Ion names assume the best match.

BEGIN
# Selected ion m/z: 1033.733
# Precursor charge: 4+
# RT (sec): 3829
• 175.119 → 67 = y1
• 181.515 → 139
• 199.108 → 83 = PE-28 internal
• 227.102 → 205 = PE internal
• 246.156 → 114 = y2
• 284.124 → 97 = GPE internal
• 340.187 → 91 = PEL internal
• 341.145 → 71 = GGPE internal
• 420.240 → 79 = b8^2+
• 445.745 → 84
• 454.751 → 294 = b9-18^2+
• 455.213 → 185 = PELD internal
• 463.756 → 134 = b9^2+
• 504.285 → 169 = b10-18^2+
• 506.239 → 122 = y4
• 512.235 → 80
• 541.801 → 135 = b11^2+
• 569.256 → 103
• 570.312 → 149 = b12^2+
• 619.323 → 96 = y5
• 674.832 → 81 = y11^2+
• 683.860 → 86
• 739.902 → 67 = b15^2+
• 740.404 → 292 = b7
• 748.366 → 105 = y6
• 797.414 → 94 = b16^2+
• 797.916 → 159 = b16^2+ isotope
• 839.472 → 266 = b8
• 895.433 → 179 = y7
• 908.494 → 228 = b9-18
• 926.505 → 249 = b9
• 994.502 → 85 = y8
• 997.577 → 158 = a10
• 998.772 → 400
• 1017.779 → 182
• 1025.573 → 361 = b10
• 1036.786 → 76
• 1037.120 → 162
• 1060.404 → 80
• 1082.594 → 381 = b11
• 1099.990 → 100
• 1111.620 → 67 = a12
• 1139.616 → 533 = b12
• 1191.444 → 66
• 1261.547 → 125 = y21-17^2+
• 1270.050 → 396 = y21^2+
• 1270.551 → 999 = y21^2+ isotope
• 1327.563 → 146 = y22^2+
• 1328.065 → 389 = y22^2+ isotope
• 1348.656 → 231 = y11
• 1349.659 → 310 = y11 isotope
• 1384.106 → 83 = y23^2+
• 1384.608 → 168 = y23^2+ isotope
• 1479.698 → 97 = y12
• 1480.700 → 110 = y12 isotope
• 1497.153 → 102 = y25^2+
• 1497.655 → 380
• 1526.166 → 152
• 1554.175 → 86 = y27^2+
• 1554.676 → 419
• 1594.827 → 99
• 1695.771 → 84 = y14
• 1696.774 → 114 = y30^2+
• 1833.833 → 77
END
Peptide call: QSRPLSAVSVGGPELDPEDSMFHTDMPQEVFEIMEAR [95%]
Mods: none
Elemental formula: C177H275N47O61S3
Calculated monoisotopic mass: 4130.9024 Da
Matched intensity: 77%
Backbone bonds with an ion: 19 of 36
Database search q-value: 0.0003
Precursor neutral mass: 4130.903 Da

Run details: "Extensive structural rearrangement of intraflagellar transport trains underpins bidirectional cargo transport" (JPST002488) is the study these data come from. The biological source of the sample is Chlamydomonas reinhardtii. Conditions of this sample: strain: CC-4422 (dhc1b-3, mt+); genotype: dhc1b-3 temperature-sensitive dynein-2 heavy chain mutant; material: cilia; treatment: 34 °C for 10 hours, in situ DSSO cross-linking; medium: Tris-acetate-phosphate (TAP); extract: DSSO cross-linked peptides, size exclusion chromatography fraction; fraction: SEC B2. Cleavage enzyme: trypsin. Spectra from Orbitrap Eclipse.